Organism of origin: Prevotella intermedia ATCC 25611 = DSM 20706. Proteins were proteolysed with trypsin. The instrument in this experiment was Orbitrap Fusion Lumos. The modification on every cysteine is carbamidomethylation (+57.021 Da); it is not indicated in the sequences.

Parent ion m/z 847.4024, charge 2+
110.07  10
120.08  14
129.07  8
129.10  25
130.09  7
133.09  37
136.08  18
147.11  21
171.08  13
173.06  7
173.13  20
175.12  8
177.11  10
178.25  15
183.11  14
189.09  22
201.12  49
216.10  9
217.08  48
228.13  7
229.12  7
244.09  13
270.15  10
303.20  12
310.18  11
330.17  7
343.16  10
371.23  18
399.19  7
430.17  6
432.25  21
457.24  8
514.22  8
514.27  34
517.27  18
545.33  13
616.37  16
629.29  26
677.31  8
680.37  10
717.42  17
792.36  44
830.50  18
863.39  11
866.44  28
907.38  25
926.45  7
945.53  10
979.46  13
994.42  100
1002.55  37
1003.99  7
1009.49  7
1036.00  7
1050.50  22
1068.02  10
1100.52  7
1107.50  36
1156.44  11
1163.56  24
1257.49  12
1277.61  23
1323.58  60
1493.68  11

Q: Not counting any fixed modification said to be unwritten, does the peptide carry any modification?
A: Yes; deamidation on N5.

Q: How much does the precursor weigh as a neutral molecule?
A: With 1.00728 as the proton mass, (m/z − 1.00728) × 2 = 1692.790 Da.

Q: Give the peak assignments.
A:
y1 +K	147.11
y3 +GV	303.20
y4 +E	432.25
y5 +I	545.33
y6 +A	616.37
y7 +T	717.42
y8 +L	830.50
y9 +D	945.53
y10 +G	1002.55
y12 +N(deam)C	1277.61
y14 +SE	1493.68
b2 +VT	201.12
y1-H2O	129.10
y1-NH3	130.09
b2-H2O	183.11
b3-H2O	270.15
b4-H2O	399.19
b5-H2O	514.22
a2	173.13
int. DLT	330.17

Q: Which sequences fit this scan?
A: VTSEN(deam)CGDLTAIEGVK
Reliability: 0.98

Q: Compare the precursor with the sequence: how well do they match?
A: The calculated m/z comes out at 847.4011, for an error of +1.5 ppm.

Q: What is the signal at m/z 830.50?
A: The peak at m/z 830.50 belongs to y8, i.e. the last 8 residues (LTAIEGVK), charge 1+.

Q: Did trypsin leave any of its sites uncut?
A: None present.

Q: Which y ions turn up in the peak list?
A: y1, y3, y4, y5, y6, y7, y8, y9, y10, y12 and y14.